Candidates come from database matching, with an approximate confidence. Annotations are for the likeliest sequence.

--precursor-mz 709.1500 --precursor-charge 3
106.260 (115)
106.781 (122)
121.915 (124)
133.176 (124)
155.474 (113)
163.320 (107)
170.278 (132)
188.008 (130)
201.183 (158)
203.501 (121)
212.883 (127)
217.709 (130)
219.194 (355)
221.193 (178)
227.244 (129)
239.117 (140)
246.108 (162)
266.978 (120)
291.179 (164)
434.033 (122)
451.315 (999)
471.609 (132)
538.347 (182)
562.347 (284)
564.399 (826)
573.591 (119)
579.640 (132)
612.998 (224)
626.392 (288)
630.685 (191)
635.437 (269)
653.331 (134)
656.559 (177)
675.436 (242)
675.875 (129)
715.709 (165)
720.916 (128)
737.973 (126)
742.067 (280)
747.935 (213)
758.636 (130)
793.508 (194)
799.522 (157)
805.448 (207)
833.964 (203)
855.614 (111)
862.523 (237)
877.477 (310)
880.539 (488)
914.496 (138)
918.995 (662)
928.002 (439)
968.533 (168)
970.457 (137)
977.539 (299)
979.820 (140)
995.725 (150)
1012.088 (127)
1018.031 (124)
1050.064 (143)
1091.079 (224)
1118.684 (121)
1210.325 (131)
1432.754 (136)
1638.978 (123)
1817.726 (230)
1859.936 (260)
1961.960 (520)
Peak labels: none
Candidate: unassigned
Precursor neutral mass: 2124.428 Da

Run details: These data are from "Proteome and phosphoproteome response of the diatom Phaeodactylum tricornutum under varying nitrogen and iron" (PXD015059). In terms of species, the sample is from Phaeodactylum tricornutum. Sample conditions: material: cells; fraction: fraction 3. The measurements were made on LTQ Orbitrap Velos.